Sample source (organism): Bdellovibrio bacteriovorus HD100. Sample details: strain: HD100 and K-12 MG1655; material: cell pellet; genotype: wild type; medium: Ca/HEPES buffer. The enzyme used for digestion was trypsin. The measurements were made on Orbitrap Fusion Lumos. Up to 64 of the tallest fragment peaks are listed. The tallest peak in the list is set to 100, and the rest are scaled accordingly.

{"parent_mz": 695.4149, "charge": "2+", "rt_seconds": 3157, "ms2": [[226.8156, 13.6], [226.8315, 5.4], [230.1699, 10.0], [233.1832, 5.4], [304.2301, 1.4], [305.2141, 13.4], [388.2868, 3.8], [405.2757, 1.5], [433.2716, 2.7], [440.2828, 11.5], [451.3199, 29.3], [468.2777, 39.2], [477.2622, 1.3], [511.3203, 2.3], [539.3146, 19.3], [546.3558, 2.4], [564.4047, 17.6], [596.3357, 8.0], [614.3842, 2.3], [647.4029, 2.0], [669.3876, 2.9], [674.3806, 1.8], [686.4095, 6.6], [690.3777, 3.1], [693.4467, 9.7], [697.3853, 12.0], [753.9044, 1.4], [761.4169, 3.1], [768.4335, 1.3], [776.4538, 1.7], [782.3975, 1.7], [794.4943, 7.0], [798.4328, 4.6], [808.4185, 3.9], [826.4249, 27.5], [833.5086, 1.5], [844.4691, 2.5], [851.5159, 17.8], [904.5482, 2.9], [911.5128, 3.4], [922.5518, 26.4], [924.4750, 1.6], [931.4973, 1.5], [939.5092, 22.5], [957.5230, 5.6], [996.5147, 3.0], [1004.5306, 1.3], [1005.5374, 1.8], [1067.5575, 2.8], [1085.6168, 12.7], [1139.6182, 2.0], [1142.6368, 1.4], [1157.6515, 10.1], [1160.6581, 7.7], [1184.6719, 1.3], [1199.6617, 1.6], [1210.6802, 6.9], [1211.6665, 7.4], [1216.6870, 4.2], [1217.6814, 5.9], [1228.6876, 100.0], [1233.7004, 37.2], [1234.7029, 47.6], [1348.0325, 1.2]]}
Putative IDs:
1. (+304.21)-YAGTELK(+304.21), 0.99
Modifications: a TMTpro tag on the N-terminus and a TMTpro tag on K7; Chemical formula: C51[13C]14H106N10[15N]4O18; Monoisotopic mass: 1388.8161 Da; Precursor mass error: -0.6 ppm; Intensity explained: 46%; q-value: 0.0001; Species: Bdellovibrio bacteriovorus; Order taken from the database: none
Marked peaks: cleaved tag = 305.2141 | a_1 = 440.2828 | y_1 = 451.3199 | b_1 = 468.2777 | a_2 = 511.3203 | b_2 = 539.3146 | y_2 = 564.4047 | b_3 = 596.3357 | a_4 = 669.3876 | parent-H2O 2+ = 686.4095 | y_3 = 693.4467 | b_4 = 697.3853 | y_4 = 794.4943 | a_5 = 798.4328 | b_5-H2O = 808.4185 | b_5 = 826.4249 | y_5-H2O = 833.5086 | y_5 = 851.5159 | y_6-H2O = 904.5482 | a_6 = 911.5128 | y_6 = 922.5518 | b_6 = 939.5092